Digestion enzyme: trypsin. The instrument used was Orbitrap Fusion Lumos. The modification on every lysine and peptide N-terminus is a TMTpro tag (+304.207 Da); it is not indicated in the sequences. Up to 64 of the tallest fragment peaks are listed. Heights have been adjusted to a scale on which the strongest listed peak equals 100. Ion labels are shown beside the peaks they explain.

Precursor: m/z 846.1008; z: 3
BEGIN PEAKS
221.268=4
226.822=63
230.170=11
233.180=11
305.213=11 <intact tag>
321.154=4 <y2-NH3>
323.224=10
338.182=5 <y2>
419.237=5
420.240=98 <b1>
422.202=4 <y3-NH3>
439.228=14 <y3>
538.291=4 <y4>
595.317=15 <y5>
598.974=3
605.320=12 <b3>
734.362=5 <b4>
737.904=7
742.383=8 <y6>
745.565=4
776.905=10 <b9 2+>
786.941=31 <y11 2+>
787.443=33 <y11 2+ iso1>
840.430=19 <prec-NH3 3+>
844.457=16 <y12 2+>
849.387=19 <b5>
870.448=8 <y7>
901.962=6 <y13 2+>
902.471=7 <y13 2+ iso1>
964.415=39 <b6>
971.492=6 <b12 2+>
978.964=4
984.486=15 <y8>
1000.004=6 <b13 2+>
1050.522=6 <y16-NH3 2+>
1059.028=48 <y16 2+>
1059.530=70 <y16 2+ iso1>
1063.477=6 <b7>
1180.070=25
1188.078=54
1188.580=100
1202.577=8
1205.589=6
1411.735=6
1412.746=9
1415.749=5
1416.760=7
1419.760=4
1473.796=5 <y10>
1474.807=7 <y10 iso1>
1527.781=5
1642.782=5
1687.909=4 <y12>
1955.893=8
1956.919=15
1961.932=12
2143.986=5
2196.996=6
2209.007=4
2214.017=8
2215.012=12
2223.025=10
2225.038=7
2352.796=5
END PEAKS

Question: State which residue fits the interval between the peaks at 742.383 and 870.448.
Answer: The separation is 128.065, consistent with glutamine (Q) at residue mass 128.059.

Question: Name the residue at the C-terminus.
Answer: Residue: arginine (R).

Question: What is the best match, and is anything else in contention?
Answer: N[Deamidated]GQEDDVGKNQFGVTYR, 0.99

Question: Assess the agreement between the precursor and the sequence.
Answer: Using the theoretical m/z of 846.1023, one obtains an error of -1.8 ppm.

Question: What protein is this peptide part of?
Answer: Outer membrane protein beta-barrel domain-containing protein (Bd1100, Q6MNX7), residues 69 to 85.

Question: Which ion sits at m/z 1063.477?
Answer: m/z 1063.477: b7, the first 7 residues (NGQEDDV), charge 1+.